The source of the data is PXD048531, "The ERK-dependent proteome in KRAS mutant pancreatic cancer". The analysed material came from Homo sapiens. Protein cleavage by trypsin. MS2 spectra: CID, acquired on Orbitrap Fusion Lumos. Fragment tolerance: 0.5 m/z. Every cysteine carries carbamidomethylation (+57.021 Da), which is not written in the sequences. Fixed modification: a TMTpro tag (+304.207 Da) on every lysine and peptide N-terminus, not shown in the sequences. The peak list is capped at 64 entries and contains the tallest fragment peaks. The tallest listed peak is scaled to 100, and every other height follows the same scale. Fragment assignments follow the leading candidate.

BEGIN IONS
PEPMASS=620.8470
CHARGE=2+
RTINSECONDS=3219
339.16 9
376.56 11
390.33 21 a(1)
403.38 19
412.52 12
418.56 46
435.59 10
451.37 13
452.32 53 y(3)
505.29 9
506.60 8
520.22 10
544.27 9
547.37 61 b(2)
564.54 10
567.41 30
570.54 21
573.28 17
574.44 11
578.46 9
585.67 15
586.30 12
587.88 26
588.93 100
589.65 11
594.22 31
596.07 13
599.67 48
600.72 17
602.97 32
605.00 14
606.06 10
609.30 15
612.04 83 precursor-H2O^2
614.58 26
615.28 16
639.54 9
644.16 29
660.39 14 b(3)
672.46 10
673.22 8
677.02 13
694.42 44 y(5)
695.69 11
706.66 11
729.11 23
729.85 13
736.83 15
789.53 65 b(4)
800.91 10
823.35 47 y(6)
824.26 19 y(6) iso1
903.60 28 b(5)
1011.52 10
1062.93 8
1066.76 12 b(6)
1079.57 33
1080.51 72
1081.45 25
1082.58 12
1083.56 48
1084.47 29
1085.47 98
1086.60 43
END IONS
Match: IELENYR [0.98]
Mods: only the fixed ones
Elemental formula: C49[13C]7H90N12[15N]2O17
Theoretical neutral mass: 1239.6784 Da
Mass error: +0.8 ppm
Cleavages seen: 6 of 6
Neutral mass: 1239.679 Da
Order not shown by the fragments: none